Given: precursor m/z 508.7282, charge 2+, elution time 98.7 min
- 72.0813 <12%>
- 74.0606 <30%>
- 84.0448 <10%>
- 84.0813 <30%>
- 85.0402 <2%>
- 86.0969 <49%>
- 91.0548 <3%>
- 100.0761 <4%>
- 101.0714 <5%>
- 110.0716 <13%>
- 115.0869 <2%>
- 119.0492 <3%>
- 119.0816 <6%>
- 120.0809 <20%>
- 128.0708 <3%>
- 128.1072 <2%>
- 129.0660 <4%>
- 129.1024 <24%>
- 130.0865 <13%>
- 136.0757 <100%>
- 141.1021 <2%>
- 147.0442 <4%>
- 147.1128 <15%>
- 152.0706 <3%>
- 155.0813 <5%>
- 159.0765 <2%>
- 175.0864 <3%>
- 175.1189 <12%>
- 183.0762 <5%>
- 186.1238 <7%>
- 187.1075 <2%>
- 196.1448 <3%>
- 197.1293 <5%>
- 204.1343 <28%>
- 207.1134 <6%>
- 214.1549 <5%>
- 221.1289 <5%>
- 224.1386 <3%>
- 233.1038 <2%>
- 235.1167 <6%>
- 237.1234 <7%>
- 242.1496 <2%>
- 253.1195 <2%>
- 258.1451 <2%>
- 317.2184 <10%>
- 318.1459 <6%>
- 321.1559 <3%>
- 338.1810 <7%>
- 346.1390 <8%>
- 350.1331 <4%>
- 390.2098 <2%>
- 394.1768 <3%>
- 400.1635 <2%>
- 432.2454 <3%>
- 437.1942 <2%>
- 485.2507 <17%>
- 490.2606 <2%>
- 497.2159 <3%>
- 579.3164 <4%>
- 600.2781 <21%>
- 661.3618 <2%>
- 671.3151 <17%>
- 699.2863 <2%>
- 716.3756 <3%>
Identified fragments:
175.1189 → y1
338.1810 → y2
485.2507 → y3
600.2781 → y4
671.3151 → y5
183.0762 → b2
346.1390 → b3
321.1559 → y2-NH3
84.0448 → a1
155.0813 → a2
318.1459 → a3
350.1331 → internal YAD
101.0714 → imm(Q)
120.0809 → imm(F)
136.0757 → imm(Y)
Best hit: (-17.03)-QAYADFYR
P(correct): 0.99
Elemental formula: C48H61N11O14; Theoretical neutral mass: 1015.4399 Da; Bonds covered: 6 of 7; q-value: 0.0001; Residues the ladder does not order: Q1-A2

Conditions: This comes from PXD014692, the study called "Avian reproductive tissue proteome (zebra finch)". Sample origin: Taeniopygia guttata. Sample conditions: run type: fraction series; extract: RIPA buffer protein extract, SDS-PAGE in-gel tryptic digest. Enzyme: trypsin. Instrument used: Q Exactive. Fragmentation used: HCD.